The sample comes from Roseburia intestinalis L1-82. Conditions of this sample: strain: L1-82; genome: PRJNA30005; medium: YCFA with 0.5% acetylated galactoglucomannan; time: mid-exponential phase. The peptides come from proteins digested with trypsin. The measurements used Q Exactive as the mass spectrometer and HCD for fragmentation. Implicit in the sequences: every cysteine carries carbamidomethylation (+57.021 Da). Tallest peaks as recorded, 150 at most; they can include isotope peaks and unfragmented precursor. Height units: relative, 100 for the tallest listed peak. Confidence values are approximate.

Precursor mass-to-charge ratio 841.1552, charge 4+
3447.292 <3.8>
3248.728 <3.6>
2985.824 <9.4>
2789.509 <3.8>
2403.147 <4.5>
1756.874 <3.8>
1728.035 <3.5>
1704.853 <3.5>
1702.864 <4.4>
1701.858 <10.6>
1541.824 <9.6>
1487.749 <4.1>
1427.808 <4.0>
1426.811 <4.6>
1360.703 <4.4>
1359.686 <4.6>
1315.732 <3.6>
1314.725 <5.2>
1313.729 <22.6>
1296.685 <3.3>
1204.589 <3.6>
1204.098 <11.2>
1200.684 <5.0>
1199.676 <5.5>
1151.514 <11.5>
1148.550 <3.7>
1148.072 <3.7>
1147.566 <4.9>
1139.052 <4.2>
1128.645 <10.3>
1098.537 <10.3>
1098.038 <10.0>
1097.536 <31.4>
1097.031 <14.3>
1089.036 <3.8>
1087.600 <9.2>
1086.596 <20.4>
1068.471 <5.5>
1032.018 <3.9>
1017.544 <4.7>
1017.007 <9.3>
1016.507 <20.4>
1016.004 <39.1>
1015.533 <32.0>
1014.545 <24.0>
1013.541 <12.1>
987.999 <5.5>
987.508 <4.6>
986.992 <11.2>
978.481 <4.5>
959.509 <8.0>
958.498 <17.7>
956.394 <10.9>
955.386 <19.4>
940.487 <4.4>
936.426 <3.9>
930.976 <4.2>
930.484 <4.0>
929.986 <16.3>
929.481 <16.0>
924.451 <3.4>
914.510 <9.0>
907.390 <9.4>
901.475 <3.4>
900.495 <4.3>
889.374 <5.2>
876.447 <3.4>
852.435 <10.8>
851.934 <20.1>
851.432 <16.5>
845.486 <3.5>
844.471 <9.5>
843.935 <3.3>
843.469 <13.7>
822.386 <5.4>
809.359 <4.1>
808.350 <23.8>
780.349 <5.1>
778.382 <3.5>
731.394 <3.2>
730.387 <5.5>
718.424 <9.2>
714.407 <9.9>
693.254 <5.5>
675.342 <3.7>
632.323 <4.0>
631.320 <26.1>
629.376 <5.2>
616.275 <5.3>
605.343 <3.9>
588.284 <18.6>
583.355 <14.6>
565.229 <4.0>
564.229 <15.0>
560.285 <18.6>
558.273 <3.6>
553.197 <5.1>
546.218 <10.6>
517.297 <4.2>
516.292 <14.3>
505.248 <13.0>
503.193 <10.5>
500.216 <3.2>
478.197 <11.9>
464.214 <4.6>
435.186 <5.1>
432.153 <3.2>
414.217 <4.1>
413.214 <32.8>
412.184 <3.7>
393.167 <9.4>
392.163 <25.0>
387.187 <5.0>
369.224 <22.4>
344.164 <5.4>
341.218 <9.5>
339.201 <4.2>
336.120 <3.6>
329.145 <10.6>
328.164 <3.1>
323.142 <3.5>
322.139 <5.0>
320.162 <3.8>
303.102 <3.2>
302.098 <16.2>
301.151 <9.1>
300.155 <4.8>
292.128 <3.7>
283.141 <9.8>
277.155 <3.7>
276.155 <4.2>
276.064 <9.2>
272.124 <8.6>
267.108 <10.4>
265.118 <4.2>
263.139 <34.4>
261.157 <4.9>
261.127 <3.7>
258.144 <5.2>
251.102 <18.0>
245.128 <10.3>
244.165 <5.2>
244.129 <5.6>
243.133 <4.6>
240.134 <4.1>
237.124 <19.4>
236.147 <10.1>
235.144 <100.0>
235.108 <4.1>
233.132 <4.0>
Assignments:
- y2+, 276.155
- y3+, 413.214
- y4+, 560.285
- y5+, 631.320
- y6+, 730.387
- y7+, 843.469
- y8+, 958.498
- y9+, 1086.596
- y10+, 1199.676
- y11+, 1313.729
- y12+, 1426.811
- y13+, 1541.824
- y14+, 1701.858
- y14++, 851.432
- y16++, 929.481
- y17++, 986.992
- y19++, 1097.031
- y20++, 1147.566
- y21++, 1204.098
- b2+, 263.139
- b3+, 320.162
- b4+, 435.186
- b5+, 564.229
- b7+, 808.350
- b8+, 955.386
- b9+, 1068.471
- y2-H2O+, 258.144
- y8-H2O+, 940.487
- y11-NH3+, 1296.685
- y17-NH3++, 978.481
- y20-NH3++, 1139.052
- b2-H2O+, 245.128
- b5-H2O+, 546.218
- b10-H2O+, 1151.514
- a2+, 235.144
- int(M[+15.9949]L-CO), 233.132
- int(TY-CO), 237.124
- int(KD), 244.129
- int(M[+15.9949]L), 261.127
- int(TY), 265.118
- int(HE), 267.108
- int(VGD), 272.124
- int(CD), 276.064
- int(GDE), 302.098
- int(TYG), 322.139
- int(GDGV), 329.145
- int(YGD), 336.120
- int(INI), 341.218
- int(PFM[+15.9949]), 392.163
- int(DGVC), 432.153
- int(CDIN), 503.193
- int(PFM[+15.9949]L), 505.248
- a2+ isotope, 236.147
- int(GDE) isotope, 303.102
- int(PFM[+15.9949]) isotope, 393.167
- y3+ isotope, 414.217
- b5+ isotope, 565.229
- y5+ isotope, 632.323
- y6+ isotope, 731.394
- b7+ isotope, 809.359
- y7+ isotope, 844.471
- y14++ isotope, 851.934
- y14++ 2nd isotope, 852.435
- y16++ isotope, 929.986
- y16++ 2nd isotope, 930.484
- b8+ isotope, 956.394
- y8+ isotope, 959.509
- y9+ isotope, 1087.600
- y19++ isotope, 1097.536
- y19++ 2nd isotope, 1098.038
- y19++ 3rd isotope, 1098.537
- y20++ isotope, 1148.072
- y10+ isotope, 1200.684
- y11+ isotope, 1314.725
- y11+ 2nd isotope, 1315.732
- y12+ isotope, 1427.808
- y14+ isotope, 1702.864
Rank 1: YVGDEPFM[+15.9949]LTYGDGVCDINIKDLVAFHEK (0.99)
Formula: C151H225N35O48S2
Monoisotopic mass: 3360.5683 Da
Precursor mass error: +7.0 ppm
Matched intensity: 63%
Backbone bonds with an ion: 23 of 28
Neutral mass: 3360.592 Da
Residues the ladder does not order: Y1-V2, P6-F7, Y11-G12, G14-V15, E28-K29